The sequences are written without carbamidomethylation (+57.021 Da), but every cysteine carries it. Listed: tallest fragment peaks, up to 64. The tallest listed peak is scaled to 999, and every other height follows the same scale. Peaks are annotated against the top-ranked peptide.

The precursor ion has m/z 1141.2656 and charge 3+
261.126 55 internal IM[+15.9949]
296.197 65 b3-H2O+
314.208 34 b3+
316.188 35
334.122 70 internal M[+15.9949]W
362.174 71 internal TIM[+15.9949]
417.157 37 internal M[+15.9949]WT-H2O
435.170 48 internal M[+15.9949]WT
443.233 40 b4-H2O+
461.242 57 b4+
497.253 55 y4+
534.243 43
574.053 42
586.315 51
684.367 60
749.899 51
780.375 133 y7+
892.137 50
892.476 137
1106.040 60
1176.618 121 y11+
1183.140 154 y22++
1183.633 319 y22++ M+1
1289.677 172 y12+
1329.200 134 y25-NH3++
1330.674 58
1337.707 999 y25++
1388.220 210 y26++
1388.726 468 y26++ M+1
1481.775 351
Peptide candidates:
1) VTIM[+15.9949]WTPPDSVVSGYRVEVLPVSLPGEHGQR, probability 90%
Monoisotopic mass: 3420.7500 Da
Precursor error: +7.3 ppm
Cleavages seen: 9 of 30
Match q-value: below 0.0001
Precursor neutral mass: 3420.775 Da

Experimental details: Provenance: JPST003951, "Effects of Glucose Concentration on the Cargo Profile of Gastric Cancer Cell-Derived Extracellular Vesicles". The biological source of the sample is Mus musculus. Recorded for this sample: strain: GAN-KP gastric cancer cells; material: extracellular vesicles from conditioned medium. enzyme=trypsin. MS/MS acquired on Q Exactive.